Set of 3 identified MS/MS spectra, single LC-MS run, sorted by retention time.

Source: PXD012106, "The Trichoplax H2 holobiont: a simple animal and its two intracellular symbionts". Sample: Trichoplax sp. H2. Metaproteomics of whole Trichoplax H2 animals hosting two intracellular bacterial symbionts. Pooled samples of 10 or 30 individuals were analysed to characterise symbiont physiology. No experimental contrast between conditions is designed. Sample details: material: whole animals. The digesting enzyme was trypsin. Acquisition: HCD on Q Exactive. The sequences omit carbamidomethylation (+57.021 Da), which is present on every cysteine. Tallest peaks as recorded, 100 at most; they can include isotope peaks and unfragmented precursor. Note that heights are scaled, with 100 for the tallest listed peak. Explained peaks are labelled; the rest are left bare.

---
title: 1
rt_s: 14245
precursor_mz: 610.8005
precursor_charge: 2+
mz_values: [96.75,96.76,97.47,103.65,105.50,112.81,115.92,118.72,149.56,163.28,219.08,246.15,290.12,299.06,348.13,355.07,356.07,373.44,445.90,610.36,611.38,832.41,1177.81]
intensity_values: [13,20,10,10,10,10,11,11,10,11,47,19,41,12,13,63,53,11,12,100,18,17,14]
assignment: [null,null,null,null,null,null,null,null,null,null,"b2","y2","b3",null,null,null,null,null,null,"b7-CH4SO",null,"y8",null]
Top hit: M[Oxidation]AAVITAEGDAR, probability 0.90
Calculated monoisotopic mass: 1219.5867 Da | Mass error: -0.2 ppm | Bond coverage: 4 of 11 | Protein: Prohibitin (TRIADDRAFT_64271, B3S840) | Location: 208-219

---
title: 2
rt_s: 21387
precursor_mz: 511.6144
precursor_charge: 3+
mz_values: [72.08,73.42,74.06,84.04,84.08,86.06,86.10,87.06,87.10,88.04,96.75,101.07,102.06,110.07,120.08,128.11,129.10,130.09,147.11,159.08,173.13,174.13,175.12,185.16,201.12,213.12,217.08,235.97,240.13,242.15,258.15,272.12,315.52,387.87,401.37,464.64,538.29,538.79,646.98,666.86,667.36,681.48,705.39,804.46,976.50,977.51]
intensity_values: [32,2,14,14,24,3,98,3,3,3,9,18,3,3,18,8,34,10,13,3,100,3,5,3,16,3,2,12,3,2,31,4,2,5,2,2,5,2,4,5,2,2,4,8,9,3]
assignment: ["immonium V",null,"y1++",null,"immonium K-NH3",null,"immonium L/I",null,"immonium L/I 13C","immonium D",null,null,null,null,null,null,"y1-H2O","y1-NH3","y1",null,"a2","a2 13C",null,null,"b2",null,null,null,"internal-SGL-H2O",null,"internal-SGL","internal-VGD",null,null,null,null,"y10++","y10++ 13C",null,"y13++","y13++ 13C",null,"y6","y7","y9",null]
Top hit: TVSGLVGDVSSDRLK, probability 0.90
Calculated monoisotopic mass: 1531.8206 Da | Mass error: +0.5 ppm | Bond coverage: 6 of 14 | Protein: glutathione transferase (TRIADDRAFT_63522, B3RM22) | Location: 164-178

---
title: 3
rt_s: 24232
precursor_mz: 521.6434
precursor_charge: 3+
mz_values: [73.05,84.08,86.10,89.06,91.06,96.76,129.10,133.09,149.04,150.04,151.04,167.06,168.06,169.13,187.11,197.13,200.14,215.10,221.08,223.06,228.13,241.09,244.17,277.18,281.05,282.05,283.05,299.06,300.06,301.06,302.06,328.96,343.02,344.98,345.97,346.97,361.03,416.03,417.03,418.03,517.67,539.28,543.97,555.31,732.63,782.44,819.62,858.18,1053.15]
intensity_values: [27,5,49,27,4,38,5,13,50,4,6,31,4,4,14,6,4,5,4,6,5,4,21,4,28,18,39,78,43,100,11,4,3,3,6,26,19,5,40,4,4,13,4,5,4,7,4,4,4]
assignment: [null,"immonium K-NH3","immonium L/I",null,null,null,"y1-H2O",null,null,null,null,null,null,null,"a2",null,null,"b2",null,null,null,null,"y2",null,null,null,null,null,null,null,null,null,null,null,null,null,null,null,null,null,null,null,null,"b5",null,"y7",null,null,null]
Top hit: DVINLLIPVINDPK, probability 0.90
Calculated monoisotopic mass: 1561.9079 Da | Mass error: +0.3 ppm | Bond coverage: 4 of 13 | Protein: 26S proteasome non-ATPase regulatory subunit 2 (TRIADDRAFT_36957, B3RL38) | Location: 440-453